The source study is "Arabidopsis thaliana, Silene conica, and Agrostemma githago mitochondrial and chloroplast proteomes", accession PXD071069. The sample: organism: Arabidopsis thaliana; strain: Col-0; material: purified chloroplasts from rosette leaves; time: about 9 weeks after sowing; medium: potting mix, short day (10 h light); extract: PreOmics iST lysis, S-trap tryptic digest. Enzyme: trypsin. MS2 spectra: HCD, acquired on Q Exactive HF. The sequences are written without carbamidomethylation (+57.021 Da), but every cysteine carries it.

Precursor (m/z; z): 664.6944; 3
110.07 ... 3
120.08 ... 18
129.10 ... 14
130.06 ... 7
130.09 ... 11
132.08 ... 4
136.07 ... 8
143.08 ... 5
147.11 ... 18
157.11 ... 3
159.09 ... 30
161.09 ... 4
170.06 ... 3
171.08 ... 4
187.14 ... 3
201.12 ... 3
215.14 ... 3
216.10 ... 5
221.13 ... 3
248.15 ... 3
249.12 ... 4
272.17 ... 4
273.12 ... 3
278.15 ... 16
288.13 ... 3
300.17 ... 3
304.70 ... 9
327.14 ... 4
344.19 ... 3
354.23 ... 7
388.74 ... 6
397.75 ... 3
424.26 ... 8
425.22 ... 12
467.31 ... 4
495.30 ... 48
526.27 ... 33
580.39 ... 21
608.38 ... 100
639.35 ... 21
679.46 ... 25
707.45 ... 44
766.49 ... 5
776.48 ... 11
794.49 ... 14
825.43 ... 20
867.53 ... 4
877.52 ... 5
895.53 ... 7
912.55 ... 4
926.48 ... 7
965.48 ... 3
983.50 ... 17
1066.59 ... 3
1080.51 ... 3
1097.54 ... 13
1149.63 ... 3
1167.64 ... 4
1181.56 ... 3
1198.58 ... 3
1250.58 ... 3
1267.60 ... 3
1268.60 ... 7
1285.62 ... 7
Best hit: RPAVALVSTNGTWITFMK (0.99)
Modifications: none | Molecular formula: C91H146N24O24S | Monoisotopic mass: 1991.0663 Da | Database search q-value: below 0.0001 | Stretches of unproven order: R1-V4
Annotated peaks: y1 at 147.11 | y2 at 278.15 | y3 at 425.22 | y4 at 526.27 | y5 at 639.35 | y6 at 825.43 | y7 at 926.48 | y8 at 983.50 | y9 at 1097.54 | y10 at 1198.58 | y11 at 1285.62 | b4 at 424.26 | b5 at 495.30 | b5^2 at 248.15 | b6 at 608.38 | b6^2 at 304.70 | b7 at 707.45 | b7^2 at 354.23 | b8 at 794.49 | b8^2 at 397.75 | b9 at 895.53 | b11 at 1066.59 | b12 at 1167.64 | y1-H2O at 129.10 | y1-NH3 at 130.09 | y8-H2O at 965.48 | y9-NH3 at 1080.51 | y10-NH3 at 1181.56 | y11-H2O at 1267.60 | y11-NH3 at 1268.60 | b8-H2O at 776.48 | b8-H2O^2 at 388.74 | b9-H2O at 877.52 | b12-H2O at 1149.63 | a5 at 467.31 | a6 at 580.39 | a7 at 679.46 | a8 at 766.49 | a9 at 867.53 | internal IT-CO at 187.14 | internal IT at 215.14 | internal TN at 216.10 | internal TF-CO at 221.13 | internal TF at 249.12 | internal WI-CO at 272.17 | internal TNG at 273.12 | internal TW at 288.13 | internal WI at 300.17 | imm(F) at 120.08 | imm(W) at 159.09